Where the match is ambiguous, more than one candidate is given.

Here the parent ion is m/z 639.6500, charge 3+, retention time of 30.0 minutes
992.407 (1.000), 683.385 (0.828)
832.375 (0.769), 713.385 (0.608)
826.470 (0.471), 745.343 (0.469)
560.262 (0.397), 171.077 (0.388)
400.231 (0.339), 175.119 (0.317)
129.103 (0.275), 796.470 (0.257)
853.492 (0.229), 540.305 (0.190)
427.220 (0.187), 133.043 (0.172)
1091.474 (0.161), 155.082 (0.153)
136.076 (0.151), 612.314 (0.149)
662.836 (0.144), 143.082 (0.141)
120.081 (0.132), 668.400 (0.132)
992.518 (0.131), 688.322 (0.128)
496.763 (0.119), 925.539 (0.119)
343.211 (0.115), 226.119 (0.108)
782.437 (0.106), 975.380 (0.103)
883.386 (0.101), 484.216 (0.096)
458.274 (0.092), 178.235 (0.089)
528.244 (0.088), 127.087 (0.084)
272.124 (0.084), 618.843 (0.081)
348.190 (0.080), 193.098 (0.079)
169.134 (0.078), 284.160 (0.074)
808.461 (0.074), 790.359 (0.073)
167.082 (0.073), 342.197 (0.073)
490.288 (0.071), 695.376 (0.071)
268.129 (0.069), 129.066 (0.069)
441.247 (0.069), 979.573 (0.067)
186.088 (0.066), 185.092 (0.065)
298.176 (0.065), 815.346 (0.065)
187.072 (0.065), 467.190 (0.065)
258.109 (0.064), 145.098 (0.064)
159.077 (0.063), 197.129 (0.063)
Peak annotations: {"y1": 175.119, "y3": 343.211, "y4": 400.231, "y5": 560.262, "y6": 688.322, "y7": 745.343, "y8": 832.375, "y9": 992.407, "y10": 1091.474, "b2": 159.077, "b7": 713.385, "b8": 826.470, "b9": 925.539, "y5-NH3++": 272.124, "y8-NH3": 815.346, "y9-NH3": 975.380, "b6-NH3++": 284.160, "b7-H2O": 695.376, "b7-H2O++": 348.190, "b8-H2O": 808.461, "GP-CO internal": 127.087, "GP internal": 155.082, "PV-CO internal": 169.134, "GQ internal": 186.088, "PV internal": 197.129, "GPA internal": 226.119, "PVT internal": 298.176, "PVTE internal": 427.220, "PVTEL internal": 540.305, "immonium C(cam)": 133.043}
Candidates, best first:
- SAKPVTELVC(+57.02)SGQC(+57.02)GPAR - confident, 99%
Mods: carbamidomethylation on C10 and carbamidomethylation on C14; Theoretical neutral mass: 1915.9244 Da; Error: +2.0 ppm; Backbone bonds with an ion: 11 of 17; From protein: Sclerostin (SOST, Q9BQB4); Protein positions: 96-113; Neutral mass: 1915.928 Da

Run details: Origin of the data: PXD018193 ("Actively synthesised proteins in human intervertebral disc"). The sample material stems from Homo sapiens. Sample details: material: nucleus pulposus; treatment: ex vivo explant culture with heavy arginine and lysine in hypoxia (1% oxygen); time: 7 days; medium: arginine- and lysine-free alpha-MEM with 10% dialysed FBS, Arg6 and Lys4. Proteins were proteolysed with trypsin. Which instrument and fragmentation? Orbitrap Fusion Lumos and HCD.